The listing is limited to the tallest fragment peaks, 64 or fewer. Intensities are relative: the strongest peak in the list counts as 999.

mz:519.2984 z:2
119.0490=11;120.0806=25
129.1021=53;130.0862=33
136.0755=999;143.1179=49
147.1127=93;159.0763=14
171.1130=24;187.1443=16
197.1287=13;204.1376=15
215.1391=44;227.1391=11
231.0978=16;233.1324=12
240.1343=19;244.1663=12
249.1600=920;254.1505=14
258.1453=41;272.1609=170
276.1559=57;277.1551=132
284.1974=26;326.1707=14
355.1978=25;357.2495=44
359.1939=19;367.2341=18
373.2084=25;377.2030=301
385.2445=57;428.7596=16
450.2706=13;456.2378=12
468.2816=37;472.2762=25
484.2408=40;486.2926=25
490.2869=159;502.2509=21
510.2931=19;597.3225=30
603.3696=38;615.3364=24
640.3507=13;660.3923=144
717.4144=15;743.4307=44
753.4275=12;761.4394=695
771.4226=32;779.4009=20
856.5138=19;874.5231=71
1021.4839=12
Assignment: YITGIITEK [near certain, 99%]
Mods: none; Formula: C48H80N10O15; Error: +1.7 ppm; Intensity explained: 89%; Observed mass: 1036.582 Da; Residues whose order the peaks leave open: none
Identified fragments: 147.11 is y1, 276.16 is y2, 377.20 is y3, 490.29 is y4, 603.37 is y5, 660.39 is y6, 761.44 is y7, 874.52 is y8, 277.16 is b2, 129.10 is y1-H2O, 130.09 is y1-NH3, 258.15 is y2-H2O, 359.19 is y3-H2O, 472.28 is y4-H2O, 743.43 is y7-H2O, 856.51 is y8-H2O, 428.76 is y8-H2O 2+, 249.16 is a2, 510.29 is precursor-H2O 2+, 143.12 is internal GI-CO, 159.08 is internal TG, 171.11 is internal GI, 187.14 is internal IT-CO, 197.13 is internal IT-H2O, 215.14 is internal IT, 231.10 is internal TE, 254.15 is internal ITG-H2O, 272.16 is internal ITG, 284.20 is internal GII, 385.24 is internal ITGI, 136.08 is immonium Y

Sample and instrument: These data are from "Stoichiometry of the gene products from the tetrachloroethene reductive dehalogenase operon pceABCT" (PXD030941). Taxon: Dehalobacter restrictus. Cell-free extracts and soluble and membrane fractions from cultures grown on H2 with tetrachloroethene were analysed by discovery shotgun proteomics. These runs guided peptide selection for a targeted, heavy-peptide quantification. The protease here was trypsin. Note that the data were acquired on Orbitrap Exploris 480 with HCD fragmentation.